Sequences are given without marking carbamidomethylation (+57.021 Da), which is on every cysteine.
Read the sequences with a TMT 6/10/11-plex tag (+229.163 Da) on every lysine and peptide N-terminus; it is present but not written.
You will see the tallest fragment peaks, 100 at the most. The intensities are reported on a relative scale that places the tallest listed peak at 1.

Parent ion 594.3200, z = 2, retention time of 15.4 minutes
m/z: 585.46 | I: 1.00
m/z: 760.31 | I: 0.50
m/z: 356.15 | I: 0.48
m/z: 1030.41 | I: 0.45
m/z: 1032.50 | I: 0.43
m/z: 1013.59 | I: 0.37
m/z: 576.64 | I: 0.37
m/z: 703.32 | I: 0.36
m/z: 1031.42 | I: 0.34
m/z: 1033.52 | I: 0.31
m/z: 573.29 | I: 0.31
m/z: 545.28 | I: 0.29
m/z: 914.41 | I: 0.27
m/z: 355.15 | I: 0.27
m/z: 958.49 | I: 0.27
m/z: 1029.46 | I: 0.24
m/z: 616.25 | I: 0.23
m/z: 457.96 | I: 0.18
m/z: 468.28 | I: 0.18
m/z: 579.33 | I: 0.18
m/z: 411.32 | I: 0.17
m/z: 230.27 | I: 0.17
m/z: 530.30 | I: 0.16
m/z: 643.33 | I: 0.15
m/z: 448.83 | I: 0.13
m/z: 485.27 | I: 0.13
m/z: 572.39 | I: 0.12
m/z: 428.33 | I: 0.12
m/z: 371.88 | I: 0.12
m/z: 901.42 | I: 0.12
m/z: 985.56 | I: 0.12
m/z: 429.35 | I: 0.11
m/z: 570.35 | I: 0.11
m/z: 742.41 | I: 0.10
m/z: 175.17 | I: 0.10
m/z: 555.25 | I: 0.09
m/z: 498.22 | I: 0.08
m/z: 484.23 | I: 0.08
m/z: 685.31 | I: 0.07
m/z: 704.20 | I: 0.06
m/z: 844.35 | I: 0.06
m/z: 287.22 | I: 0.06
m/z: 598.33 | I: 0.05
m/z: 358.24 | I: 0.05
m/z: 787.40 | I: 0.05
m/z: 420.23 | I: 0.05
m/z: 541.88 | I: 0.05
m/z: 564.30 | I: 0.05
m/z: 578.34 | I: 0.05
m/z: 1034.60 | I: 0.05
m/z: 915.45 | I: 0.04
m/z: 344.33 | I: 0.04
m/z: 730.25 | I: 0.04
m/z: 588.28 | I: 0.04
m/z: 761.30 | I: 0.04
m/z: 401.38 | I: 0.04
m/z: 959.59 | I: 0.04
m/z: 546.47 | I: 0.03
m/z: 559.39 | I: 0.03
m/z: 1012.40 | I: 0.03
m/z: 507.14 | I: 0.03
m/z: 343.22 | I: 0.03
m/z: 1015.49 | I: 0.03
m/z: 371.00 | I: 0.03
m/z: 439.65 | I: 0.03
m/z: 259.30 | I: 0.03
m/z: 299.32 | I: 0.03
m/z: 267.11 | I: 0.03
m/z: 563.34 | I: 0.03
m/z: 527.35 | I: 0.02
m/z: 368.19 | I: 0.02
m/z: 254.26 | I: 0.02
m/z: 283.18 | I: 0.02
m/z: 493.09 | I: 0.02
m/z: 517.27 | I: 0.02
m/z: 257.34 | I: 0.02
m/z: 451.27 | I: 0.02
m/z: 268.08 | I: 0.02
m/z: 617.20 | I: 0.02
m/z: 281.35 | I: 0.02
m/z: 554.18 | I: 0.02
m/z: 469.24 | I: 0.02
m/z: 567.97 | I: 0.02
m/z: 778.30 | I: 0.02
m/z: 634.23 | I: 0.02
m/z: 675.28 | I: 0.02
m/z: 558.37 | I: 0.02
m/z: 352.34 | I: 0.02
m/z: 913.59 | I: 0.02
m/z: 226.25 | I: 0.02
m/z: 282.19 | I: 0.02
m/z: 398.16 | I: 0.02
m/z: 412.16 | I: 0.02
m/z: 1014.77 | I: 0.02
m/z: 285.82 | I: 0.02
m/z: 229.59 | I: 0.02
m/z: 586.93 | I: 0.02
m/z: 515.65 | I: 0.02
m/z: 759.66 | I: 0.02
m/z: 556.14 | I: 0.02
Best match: GGGGSASGPGVR 99%
PTMs: only the fixed ones
Precursor error: -0.2 ppm
Organism: Mus musculus
Precursor neutral mass: 1186.625 Da
Residues whose order the peaks leave open: P9-G10
Fragment annotation: {"175.17": "y1", "287.22": "b1", "428.33": "y4", "468.28": "y5-NH3", "469.24": "y5-NH3+i", "485.27": "y5", "517.27": "a5", "545.28": "b5", "546.47": "b5+i", "554.18": "y6-H2O", "555.25": "y6-NH3", "556.14": "y6-NH3+i", "572.39": "y6", "585.46": "parent-H2O^2", "588.28": "a6", "598.33": "b6-H2O", "616.25": "b6", "617.20": "b6+i", "643.33": "y7", "675.28": "a7", "685.31": "b7-H2O", "703.32": "b7", "704.20": "b7+i", "730.25": "y8", "742.41": "b8-H2O", "760.31": "b8", "761.30": "b8+i", "787.40": "y9", "844.35": "y10", "901.42": "y11", "914.41": "b10", "915.45": "b10+i", "1013.59": "b11", "1014.77": "b11+i"}

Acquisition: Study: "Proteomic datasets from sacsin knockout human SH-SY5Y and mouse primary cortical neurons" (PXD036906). Source organism: Mus musculus. Lysates acetone precipitated, reduced, alkylated, trypsin digested, TMT labelled and mixed, high pH reversed-phase fractionated into 24 concatenated fractions; nanoLC C18 on Orbitrap Fusion Lumos in SPS-MS3 mode. Enzymatic digestion was performed using trypsin. Peptides were fragmented with CID. Expect fragment mass errors of up to 0.5 m/z.